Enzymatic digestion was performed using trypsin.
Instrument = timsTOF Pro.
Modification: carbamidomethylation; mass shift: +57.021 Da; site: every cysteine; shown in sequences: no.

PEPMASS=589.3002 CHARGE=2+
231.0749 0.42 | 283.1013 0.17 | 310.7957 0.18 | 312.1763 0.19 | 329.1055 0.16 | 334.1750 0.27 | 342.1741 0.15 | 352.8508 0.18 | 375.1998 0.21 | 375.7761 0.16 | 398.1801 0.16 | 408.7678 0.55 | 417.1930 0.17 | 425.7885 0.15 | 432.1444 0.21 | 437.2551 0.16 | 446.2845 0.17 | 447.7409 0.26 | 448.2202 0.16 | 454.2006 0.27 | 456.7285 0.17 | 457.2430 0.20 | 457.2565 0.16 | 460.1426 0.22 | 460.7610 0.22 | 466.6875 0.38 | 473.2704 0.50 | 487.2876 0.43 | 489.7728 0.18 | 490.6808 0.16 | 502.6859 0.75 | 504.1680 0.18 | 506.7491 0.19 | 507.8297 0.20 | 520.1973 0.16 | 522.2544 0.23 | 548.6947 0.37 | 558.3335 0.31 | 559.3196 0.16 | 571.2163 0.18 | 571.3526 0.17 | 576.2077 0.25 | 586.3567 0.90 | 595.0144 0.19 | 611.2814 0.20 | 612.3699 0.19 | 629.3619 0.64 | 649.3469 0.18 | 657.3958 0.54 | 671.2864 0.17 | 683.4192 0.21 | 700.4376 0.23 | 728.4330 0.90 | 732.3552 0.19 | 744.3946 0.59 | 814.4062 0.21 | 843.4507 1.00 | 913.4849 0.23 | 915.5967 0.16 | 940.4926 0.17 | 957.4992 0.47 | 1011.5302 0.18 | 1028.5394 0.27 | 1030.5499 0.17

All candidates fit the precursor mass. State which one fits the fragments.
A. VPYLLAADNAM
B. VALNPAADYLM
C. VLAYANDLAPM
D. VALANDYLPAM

Choice A, VPYLLAADNAM. b and y ions matched in the spectrum: 7 for A, 1 for B, 1 for C and 2 for D.

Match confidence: 98%
Peak identities: 473.2704 is b4 | 586.3567 is b5 | 657.3958 is b6 | 728.4330 is b7 | 843.4507 is b8 | 957.4992 is b9 | 1028.5394 is b10 | 432.1444 is y4-H2O | 504.1680 is y5-NH3 | 342.1741 is b3-H2O | 940.4926 is b9-NH3 | 1011.5302 is b10-NH3 | 700.4376 is a7 | 487.2876 is internal PYLL | 629.3619 is internal PYLLAA